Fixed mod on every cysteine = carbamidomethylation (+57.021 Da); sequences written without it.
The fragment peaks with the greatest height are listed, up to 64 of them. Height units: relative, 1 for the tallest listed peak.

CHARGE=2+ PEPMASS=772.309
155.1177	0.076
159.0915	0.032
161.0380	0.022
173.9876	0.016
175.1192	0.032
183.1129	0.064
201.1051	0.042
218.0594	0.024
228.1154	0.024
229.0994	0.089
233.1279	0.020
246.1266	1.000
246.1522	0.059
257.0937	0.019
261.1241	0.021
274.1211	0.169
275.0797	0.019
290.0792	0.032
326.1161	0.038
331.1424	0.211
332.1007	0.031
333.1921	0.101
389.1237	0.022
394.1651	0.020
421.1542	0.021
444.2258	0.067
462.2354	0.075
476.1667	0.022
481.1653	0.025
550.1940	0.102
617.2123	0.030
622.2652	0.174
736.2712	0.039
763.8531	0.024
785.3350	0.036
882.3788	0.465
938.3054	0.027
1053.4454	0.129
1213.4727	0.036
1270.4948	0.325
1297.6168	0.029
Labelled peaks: 159.0915: imm(W) | 218.0594: int(GC) | 233.1279: int(PY-CO) | 246.1266: a(2) | 261.1241: int(PY) | 274.1211: b(2) | 275.0797: int(GCG) | 290.0792: int(CE) | 331.1424: b(3) | 332.1007: int(CGN) | 333.1921: y(2) | 389.1237: int(GCGN) | 421.1542: int(PYC) | 444.2258: y(3)-H2O | 462.2354: y(3) | 550.1940: int(PYCE) | 622.2652: y(4) | 736.2712: int(PYCEW) | 785.3350: y(5) | 882.3788: y(6) | 1053.4454: y(8) | 1213.4727: y(9) | 1270.4948: y(10)
Possible sequences:
1) CLGCGNPYCEWK - secure, 99%
Elemental formula: C65H94N18O20S3
Monoisotopic mass: 1542.6054 Da
Bond coverage: 8 of 11
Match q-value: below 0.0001
Protein match: Glutamate synthase small chain (gltD, G3XD09)
Residues the ladder does not order: C1-L2, G5-N6, W11-K12

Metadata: The sample analysed here came from Pseudomonas aeruginosa PAO1. Sample details: material: cells; medium: M9 minimal medium; time: 16 h (mid-log phase). The proteins had been digested by trypsin. Spectra from Q Exactive.